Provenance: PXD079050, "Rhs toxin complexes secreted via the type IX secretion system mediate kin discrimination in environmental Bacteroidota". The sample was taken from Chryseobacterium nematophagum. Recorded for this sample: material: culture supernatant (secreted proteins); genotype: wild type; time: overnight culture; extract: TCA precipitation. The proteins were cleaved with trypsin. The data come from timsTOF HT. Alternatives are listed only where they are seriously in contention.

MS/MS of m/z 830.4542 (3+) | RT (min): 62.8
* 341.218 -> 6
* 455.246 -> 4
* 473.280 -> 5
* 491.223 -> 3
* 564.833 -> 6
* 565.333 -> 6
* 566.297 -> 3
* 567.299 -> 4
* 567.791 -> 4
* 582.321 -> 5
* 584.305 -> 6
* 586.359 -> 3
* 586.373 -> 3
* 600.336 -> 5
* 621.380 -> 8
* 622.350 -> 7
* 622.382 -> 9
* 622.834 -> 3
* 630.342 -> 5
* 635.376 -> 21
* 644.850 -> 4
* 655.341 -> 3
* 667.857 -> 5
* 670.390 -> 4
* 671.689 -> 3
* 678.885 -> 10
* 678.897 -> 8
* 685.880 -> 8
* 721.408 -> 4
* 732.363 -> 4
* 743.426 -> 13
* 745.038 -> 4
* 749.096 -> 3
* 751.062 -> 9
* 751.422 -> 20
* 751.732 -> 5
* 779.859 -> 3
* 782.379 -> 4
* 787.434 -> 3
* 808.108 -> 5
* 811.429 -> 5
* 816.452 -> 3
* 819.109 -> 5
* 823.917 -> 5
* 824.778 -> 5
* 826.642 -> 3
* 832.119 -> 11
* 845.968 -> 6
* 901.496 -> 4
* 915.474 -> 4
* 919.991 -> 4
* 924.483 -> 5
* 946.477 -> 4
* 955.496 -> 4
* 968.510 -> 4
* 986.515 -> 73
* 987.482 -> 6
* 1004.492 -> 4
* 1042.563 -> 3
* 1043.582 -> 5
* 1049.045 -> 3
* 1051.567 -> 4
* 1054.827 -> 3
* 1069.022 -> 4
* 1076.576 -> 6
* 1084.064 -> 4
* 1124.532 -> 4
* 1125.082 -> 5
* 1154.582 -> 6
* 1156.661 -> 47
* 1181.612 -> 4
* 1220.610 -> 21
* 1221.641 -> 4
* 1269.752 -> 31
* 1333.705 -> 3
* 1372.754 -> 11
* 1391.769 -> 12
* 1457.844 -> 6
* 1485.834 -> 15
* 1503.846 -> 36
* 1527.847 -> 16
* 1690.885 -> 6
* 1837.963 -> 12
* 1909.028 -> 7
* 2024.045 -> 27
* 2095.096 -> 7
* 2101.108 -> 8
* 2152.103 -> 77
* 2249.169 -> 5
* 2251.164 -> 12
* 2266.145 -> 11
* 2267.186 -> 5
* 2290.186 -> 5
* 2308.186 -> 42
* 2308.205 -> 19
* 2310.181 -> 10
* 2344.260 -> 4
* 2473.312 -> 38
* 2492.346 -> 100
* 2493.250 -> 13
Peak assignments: 986.52 is y_9, 567.30 is y_10++ +F, 1220.61 is y_11 +S, 1333.71 is y_12 +I, 600.34 is b_6, 1043.58 is b_10, 1156.66 is b_11 +I, 1269.75 is b_12 +I, 635.38 is b_12++, 678.89 is b_13++ +S, 1503.85 is b_14 +F, 901.50 is b_17++ +PNS, 2101.11 is b_20 +EGI, 670.39 is y_6-H2O, 968.51 is y_9-H2O, 1527.85 is y_14-H2O, 2344.26 is y_22-NH3, 582.32 is b_6-H2O, 1485.83 is b_14-H2O, 743.43 is b_14-H2O++, 1042.56 is b_20-NH3++, 824.78 is p-NH3+++
First choice: KLAASEKSEVIISFPNSEGILEK [0.90]
Molecular formula: C111H185N27O37 | Calculated monoisotopic mass: 2488.3425 Da | Share of listed intensity explained: 32% | Backbone bonds with an ion: 8 of 22 | Observed mass: 2488.341 Da